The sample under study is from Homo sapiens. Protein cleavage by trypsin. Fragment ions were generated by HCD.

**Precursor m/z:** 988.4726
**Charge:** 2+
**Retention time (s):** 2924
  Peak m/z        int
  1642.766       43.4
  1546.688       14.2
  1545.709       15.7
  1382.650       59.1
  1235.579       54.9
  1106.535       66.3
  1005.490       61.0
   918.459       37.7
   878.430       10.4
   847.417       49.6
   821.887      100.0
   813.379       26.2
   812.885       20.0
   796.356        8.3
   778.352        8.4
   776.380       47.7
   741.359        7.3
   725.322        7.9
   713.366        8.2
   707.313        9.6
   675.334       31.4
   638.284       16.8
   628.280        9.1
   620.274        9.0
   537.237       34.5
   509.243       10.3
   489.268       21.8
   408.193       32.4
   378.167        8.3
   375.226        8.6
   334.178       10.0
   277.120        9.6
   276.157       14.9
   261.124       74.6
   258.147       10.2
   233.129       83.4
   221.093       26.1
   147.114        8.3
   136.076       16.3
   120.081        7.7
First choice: YGIPYFETSAATGQ[Deamidated]NVEK - fairly high
Elemental formula: C89H130N20O31
Precursor error: +4.8 ppm
Explained intensity: 94%
Protein's organism: Homo sapiens
Neutral mass: 1974.931 Da
Marked peaks: 147.114 = y1 +K, 276.157 = y2 +E, 375.226 = y3 +V, 489.268 = y4 +N, 675.334 = y6 +GQ[Deamidated], 776.380 = y7 +T, 847.417 = y8 +A, 918.459 = y9 +A, 1005.490 = y10 +S, 1106.535 = y11 +T, 1235.579 = y12 +E, 1382.650 = y13 +F, 1545.709 = y14 +Y, 1642.766 = y15 +P, 821.887 = y15(2+), 878.430 = y16(2+) +I, 221.093 = b2 +YG, 334.178 = b3 +I, 741.359 = b6 +PYF, 258.147 = y2-H2O, 812.885 = y15-H2O(2+), 813.379 = y15-NH3(2+), 713.366 = a6, 233.129 = PY-CO internal, 261.124 = PY internal, 277.120 = FE internal, 378.167 = FET internal, 408.193 = PYF internal, 537.237 = PYFE internal, 638.284 = PYFET internal, 725.322 = PYFETS internal, 120.081 = immonium F, 136.076 = immonium Y